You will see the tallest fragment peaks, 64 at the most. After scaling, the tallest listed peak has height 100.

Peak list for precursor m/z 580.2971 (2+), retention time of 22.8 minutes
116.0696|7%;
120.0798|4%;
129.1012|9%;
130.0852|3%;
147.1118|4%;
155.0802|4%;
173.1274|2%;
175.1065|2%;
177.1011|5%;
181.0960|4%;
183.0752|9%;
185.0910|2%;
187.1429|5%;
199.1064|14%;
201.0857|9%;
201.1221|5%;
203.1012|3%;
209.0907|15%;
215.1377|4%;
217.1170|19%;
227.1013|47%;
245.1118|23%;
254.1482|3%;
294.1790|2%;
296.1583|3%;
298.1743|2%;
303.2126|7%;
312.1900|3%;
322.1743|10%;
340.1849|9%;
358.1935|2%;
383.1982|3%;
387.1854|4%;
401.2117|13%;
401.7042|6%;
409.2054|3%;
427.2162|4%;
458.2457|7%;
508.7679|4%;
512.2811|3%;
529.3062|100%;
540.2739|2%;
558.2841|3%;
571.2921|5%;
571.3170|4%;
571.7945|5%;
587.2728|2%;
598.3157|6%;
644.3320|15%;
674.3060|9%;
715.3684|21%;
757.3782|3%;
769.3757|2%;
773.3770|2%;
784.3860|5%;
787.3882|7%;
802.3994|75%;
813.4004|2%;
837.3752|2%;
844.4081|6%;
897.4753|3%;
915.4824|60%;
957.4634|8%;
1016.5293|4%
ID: [Acetyl]-TTLSADPERK (0.85)
Mods: acetylation on the N-terminus; Chemical formula: C48H82N14O19; Calculated monoisotopic mass: 1158.5881 Da; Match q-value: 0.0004; From protein: Phosphoenolpyruvate carboxykinase (ATP) (pckA, A5FK68); Residues: 244-253; Precursor neutral mass: 1158.580 Da
Peak identities:
* 116.0696 = a(1)
* 129.1012 = y(1)-H2O
* 130.0852 = y(1)-NH3
* 147.1118 = y(1)
* 173.1274 = int LS-CO
* 187.1429 = int TL-CO
* 201.1221 = int LS
* 215.1377 = int TL
* 217.1170 = a(2)
* 227.1013 = b(2)-H2O
* 245.1118 = b(2)
* 303.2126 = y(2)
* 340.1849 = b(3)-H2O
* 358.1935 = b(3)
* 383.1982 = int PER
* 387.1854 = int LSAD
* 401.7042 = y(7)++
* 427.2162 = b(4)-H2O
* 458.2457 = y(8)++
* 508.7679 = y(9)++
* 512.2811 = y(4)-NH3
* 529.3062 = y(4)
* 571.2921 = precursor-H2O++
* 571.7945 = precursor-H2O++ isotope
* 644.3320 = y(5)
* 715.3684 = y(6)
* 784.3860 = y(7)-H2O
* 802.3994 = y(7)
* 897.4753 = y(8)-H2O
* 915.4824 = y(8)
* 1016.5293 = y(9)

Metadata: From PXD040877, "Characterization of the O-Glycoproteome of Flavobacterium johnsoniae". The sample was taken from Flavobacterium johnsoniae UW101. Conditions of this sample: strain: UW101; material: soluble fraction; extract: SDS-PAGE gel bands, trypsin digest. Cleavage enzyme: trypsin. Data acquired on Orbitrap Fusion Lumos.